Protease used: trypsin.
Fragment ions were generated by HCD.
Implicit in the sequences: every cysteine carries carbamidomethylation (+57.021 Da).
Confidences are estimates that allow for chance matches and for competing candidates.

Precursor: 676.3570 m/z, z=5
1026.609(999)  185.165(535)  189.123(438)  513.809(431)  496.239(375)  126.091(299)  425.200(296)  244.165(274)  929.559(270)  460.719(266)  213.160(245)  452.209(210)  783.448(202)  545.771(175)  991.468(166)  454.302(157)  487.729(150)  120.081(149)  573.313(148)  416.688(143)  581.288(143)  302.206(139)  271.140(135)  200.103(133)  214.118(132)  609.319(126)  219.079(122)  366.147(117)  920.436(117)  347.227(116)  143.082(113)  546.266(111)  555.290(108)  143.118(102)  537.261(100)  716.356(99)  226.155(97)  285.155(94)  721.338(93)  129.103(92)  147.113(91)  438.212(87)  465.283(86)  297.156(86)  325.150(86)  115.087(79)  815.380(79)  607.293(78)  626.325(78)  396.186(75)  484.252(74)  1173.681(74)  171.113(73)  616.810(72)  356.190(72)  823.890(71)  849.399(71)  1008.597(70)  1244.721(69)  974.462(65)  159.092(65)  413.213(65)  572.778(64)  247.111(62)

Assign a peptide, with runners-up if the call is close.
AAQHQANQAAVAAQAAAAAATVM(ox)AFPPGALHPLPK [almost certain, 99%]

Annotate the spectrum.
y1 (147.113), y2 (244.165), y4 (454.302), y9 (929.559), y9²⁺ (465.283), y10 (1026.609), y10²⁺ (513.809), y11 (1173.681), y12 (1244.721), b2 (143.082), b3 (271.140), b6 (607.293), b7 (721.338), b8 (849.399), b8²⁺ (425.200), b9 (920.436), b9²⁺ (460.719), b10 (991.468), b10²⁺ (496.239), b11²⁺ (545.771), b12²⁺ (581.288), b13²⁺ (616.810), b15²⁺ (716.356), y1-H2O (129.103), y2-H2O (226.155), b8-NH3²⁺ (416.688), b9-NH3²⁺ (452.209), b10-NH3²⁺ (487.729), b11-NH3²⁺ (537.261), b12-NH3²⁺ (572.778), a2 (115.087), internal-AV-CO (143.118), internal-AV (171.113), internal-AQ (200.103), internal-AAA (214.118), internal-M(ox)A (219.079), internal-VM(ox) (247.111), internal-AAAA (285.155), internal-M(ox)AF (366.147), internal-PPGALH (573.313), imm. F (120.081)

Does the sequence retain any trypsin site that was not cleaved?
Missed cleavages: none.

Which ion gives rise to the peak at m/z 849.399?
Peak m/z 849.399 -> b8: the first 8 residues (AAQHQANQ), charge 1+.

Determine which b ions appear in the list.
b2, b3, b6, b7, b8, b9, b10, b11, b12, b13 and b15.